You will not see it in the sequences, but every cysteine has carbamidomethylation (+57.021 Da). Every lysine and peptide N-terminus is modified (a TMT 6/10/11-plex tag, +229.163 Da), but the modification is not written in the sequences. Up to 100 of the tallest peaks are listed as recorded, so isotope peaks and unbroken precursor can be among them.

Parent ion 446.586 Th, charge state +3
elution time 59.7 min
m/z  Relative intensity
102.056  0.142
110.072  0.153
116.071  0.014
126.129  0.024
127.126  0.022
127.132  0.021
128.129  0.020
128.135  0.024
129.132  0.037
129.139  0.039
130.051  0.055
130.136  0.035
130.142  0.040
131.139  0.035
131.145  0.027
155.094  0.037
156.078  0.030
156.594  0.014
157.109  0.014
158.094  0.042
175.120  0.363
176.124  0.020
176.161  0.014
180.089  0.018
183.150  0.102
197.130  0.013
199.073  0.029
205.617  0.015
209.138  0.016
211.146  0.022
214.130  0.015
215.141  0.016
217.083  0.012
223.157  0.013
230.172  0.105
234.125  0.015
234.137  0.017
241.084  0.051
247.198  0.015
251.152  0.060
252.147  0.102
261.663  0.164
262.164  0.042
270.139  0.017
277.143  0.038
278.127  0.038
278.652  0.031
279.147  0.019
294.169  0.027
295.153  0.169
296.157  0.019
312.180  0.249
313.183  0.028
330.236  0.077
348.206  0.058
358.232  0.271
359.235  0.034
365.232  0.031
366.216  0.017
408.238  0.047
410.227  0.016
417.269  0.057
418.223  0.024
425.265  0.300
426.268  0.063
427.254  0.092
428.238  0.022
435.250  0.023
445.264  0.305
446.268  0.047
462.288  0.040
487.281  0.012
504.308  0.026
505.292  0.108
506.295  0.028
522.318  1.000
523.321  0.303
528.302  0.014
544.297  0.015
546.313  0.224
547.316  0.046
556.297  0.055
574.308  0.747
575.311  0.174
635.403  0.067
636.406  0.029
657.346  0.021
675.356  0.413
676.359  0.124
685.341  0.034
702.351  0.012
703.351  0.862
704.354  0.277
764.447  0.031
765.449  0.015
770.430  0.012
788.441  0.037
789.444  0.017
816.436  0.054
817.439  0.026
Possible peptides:
#1 QSEELPLHR: near certain, 99%
Theoretical neutral mass: 1336.7302 Da
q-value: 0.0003
From protein: Uncharacterized protein (Dhaf_1087, B8FZS3)
Residues: 64-72
Taxon: Desulfitobacterium hafniense
Measured neutral mass: 1336.736 Da
Order not shown by the fragments: S2-E3
Ion assignments: y1 175.12, y2 312.18, y2++ 156.59, y3 425.27, y4 522.32, y4++ 261.66, y5 635.40, y6 764.45, b1 358.23, b3 574.31, b4 703.35, b5 816.44, y1-H2O 157.11, y1-NH3 158.09, y2-H2O 294.17, y2-NH3 295.15, y3-NH3 408.24, y4-H2O 504.31, y4-NH3 505.29, b2-H2O 427.25, b2-NH3 428.24, b3-H2O 556.30, b4-H2O 685.34, a1 330.24, a2 417.27, a3 546.31, a4 675.36, a5 788.44, LP-CO internal 183.15, SE-H2O internal 199.07, LP internal 211.15, SE internal 217.08, LH-CO internal 223.16, LH internal 251.15, PLH internal 348.21, imm E 102.06, imm H 110.07, cleaved tag 230.17, reporter ion 126.13, reporter ion 127.13, reporter ion 127.13, reporter ion 128.13, reporter ion 128.14, reporter ion 129.13, reporter ion 129.14, reporter ion 130.14, reporter ion 130.14, reporter ion 131.14, reporter ion 131.15, y1 iso1 176.12, y4++ iso1 262.16, y2-NH3 iso1 296.16, y2 iso1 313.18, b1 iso1 359.24, y3 iso1 426.27, y4-NH3 iso1 506.30, y4 iso1 523.32, a3 iso1 547.32, b3 iso1 575.31, y5 iso1 636.41, a4 iso1 676.36, b4 iso1 704.35, y6 iso1 765.45, a5 iso1 789.44, b5 iso1 817.44

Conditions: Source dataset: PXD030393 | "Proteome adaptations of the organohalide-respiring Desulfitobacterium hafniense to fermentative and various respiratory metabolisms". Sample from Desulfitobacterium hafniense DCB-2. The peptides come from proteins digested with trypsin. Acquired on Orbitrap Fusion Lumos with HCD.